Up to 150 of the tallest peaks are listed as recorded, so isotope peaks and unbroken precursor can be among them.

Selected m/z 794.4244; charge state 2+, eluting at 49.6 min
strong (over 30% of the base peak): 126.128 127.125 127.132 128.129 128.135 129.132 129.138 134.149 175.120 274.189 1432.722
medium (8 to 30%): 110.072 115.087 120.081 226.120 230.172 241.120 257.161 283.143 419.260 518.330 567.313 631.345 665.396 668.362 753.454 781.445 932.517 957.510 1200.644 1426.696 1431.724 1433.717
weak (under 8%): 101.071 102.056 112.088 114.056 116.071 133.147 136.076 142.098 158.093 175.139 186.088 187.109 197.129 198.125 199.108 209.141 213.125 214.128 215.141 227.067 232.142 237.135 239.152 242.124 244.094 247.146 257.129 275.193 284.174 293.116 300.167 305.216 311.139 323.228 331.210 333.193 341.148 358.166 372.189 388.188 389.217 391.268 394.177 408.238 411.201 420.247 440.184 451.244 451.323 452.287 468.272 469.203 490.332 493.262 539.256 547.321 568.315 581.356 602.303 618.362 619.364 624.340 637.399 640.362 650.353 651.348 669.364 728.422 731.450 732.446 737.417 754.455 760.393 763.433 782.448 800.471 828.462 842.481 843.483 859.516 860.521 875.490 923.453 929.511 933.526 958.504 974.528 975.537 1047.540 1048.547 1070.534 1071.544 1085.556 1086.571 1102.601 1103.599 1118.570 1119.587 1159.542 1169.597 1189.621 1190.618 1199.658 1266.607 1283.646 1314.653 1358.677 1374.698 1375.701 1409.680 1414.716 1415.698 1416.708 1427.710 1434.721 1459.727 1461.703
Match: (+304.21)-NVFYELEDVR (confident)
PTMs: a TMTpro tag on the N-terminus | Chemical formula: C66[13C]7H111N15[15N]2O22 | Theoretical neutral mass: 1586.8265 Da | Mass error: +4.9 ppm | Share of listed intensity explained: 59% | Bond coverage: 8 of 9 | Order taken from the database: L6-E7
Explained peaks: y1 175.120, y2 274.189, y3 389.217, y5 631.345, y6 760.393, y7 923.453, y8 1070.534, y9 1169.597, b1 419.260, b2 518.330, b3 665.396, b4 828.462, b5 957.510, b8 1314.653, y1-NH3 158.093, y2-NH3 257.161, y3-NH3 372.189, a1 391.268, a2 490.332, a3 637.399, a4 800.471, a5 929.511, LED internal 358.166, FYE internal 440.184, VFYE internal 539.256, E immonium 102.056, R-NH3 immonium 112.088, F immonium 120.081, Y immonium 136.076, cleaved tag 305.216, tag reporter 126.128, tag reporter 127.125, tag reporter 127.132, tag reporter 128.129, tag reporter 128.135, tag reporter 129.132, tag reporter 129.138, tag reporter 133.147, tag reporter 134.149, y2 13C 275.193, b5 13C 958.504, y8 13C 1071.544

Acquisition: The sample under study is from Mus musculus. Conditions of this sample: material: medial prefrontal cortex. The protease here was trypsin. The peptides were measured on Orbitrap Fusion Lumos.